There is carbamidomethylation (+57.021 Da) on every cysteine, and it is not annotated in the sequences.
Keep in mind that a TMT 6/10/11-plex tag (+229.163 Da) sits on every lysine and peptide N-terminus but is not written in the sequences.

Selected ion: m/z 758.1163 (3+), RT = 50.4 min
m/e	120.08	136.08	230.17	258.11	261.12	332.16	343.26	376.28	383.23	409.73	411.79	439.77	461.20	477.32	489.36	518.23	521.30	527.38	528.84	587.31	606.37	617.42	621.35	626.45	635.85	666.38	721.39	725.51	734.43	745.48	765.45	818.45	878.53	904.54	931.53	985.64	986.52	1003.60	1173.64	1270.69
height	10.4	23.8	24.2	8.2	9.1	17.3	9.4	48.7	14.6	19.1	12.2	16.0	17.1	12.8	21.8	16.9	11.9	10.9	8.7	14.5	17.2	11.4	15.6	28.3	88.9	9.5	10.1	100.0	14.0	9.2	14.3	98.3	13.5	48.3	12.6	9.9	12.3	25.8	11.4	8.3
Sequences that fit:
1. ALIVVPYAEGVIPDETK (secure)
Modifications: only the fixed ones; Molecular formula: C100[13C]8H176N20[15N]2O30; Mass error: +6.1 ppm; Intensity explained: 66%; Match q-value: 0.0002; Protein: Serine and arginine rich splicing factor 11 (Srsf11, A0ABK0LAC0); Position in protein: 133-149; Measured neutral mass: 2271.327 Da; Stretches of unproven order: A1-I3, P6-Y7, A8-V11
Fragment matches:
725.51 → b5+
818.45 → y5+
635.85 → y10-NH3++
376.28 → y1+
626.45 → b4+
230.17 → whole tag
136.08 → imm Y
409.73 → y5++
332.16 → PYA internal
606.37 → y3+
461.20 → PYAE internal
518.23 → PYAEG internal
477.32 → y2+
931.53 → y6+
527.38 → b3+
721.39 → y4+
985.64 → b7+
261.12 → PY internal
1270.69 → y10-NH3+
258.11 → AEG internal

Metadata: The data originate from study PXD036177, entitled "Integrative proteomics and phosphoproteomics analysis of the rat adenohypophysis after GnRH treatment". The sample under study is from Rattus norvegicus. Conditions of this sample: material: adenohypophysis; multiplexed conditions: negative control and GnRH (gonadorelin) treated. Enzymatic digestion was performed using trypsin. Which instrument and fragmentation? Q Exactive HF and HCD.